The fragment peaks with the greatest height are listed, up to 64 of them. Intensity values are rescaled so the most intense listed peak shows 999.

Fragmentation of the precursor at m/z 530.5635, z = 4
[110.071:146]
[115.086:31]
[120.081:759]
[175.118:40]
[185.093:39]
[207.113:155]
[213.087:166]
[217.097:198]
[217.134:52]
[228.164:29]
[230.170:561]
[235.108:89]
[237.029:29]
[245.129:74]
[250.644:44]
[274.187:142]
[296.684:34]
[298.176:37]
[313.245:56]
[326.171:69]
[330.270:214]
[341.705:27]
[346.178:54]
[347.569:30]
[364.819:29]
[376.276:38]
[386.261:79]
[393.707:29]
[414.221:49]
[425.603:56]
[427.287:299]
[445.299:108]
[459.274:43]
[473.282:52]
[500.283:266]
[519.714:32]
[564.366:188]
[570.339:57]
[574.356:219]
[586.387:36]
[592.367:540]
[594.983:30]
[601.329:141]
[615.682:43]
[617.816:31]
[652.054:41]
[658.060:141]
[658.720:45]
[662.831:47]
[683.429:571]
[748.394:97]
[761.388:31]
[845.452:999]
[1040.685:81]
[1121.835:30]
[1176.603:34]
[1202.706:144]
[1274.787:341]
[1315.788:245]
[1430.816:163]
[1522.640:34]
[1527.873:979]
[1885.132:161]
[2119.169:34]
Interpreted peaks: 175.12 y1; 274.19 y2; 500.28 y4; 250.64 y4²⁺; 601.33 y5; 748.39 y6; 845.45 y7; 1202.71 y8; 1315.79 y9; 1430.82 y10; 1527.87 y11; 1885.13 y12; 658.06 y13³⁺; 235.11 b2; 592.37 b3; 296.68 b3²⁺; 459.27 b6²⁺; 1274.79 b7; 425.60 b7³⁺; 414.22 y7-H2O²⁺; 217.10 b2-H2O; 574.36 b3-H2O; 207.11 a2; 564.37 a3; 185.09 internal PD-CO; 213.09 internal PD; 217.13 internal PF-CO; 245.13 internal PF; 326.17 internal PDL; 346.18 internal PFT; 427.29 internal SK[TMT6plex]-H2O; 445.30 internal SK[TMT6plex]; 683.43 internal K[TMT6plex]PDL; 120.08 immonium F; 230.17 tag ion
Sequence: FSK[TMT6plex]PDLK[TMT6plex]PFTPEVR - 99%
Formula: C94[13C]8H161N21[15N]2O25
Matched intensity: 85%
Bond coverage: 12 of 13
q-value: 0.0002
From protein: Microtubule-associated protein 1A (Map1a, Q9QYR6)
Species: Mus musculus

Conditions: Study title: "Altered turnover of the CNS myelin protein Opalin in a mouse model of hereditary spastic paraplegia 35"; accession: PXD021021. Origin (species): Mus musculus. Sample details: material: brain myelin; mixed conditions: wild type and FA2H knockout at 6, 13 and 17 months. The proteins underwent trypsin digestion. MS/MS acquired on LTQ Orbitrap Velos. The software merged each recognised isotope cluster into one peak at charge 1.